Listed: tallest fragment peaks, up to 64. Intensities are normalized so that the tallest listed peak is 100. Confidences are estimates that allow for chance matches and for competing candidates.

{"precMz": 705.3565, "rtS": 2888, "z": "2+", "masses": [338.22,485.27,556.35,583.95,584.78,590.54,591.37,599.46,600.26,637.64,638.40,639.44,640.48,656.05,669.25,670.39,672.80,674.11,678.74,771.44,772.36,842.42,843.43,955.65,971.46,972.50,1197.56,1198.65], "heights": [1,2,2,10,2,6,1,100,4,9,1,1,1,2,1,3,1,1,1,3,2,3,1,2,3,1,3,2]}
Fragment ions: y2 +YR 338.22, y3 +F 485.27, y4 +A 556.35, y5 +N 670.39, y6 +T 771.44, y7 +A 842.42, y8 +E 971.46, y10 +PE 1197.56, y10++ 599.46, y10-H2O++ 590.54, y6 13C 772.36, y7 13C 843.43, y8 13C 972.50, y10 13C 1198.65
Top candidate: VLPEEATNAFYR (near certain)
PTMs: none | Molecular formula: C64H96N16O20 | Monoisotopic mass: 1408.6987 Da | Mass error: -0.2 ppm | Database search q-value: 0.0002 | Protein: Band 7 domain-containing protein (TCDM_03041, V5BQ22) | Position in protein: 74-85 | Protein's organism: Trypanosoma cruzi | Stretches of unproven order: V1-L2, P3-E4, Y11-R12

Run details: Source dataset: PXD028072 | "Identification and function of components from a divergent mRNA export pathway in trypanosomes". The material is from Trypanosoma cruzi Dm28c. Sample details: strain: Dm28c; genotype: wild type. The proteins had been digested by trypsin. What were the spectra measured on? LTQ Orbitrap XL ETD. Fragment masses are of low resolution, good to about 0.5 m/z.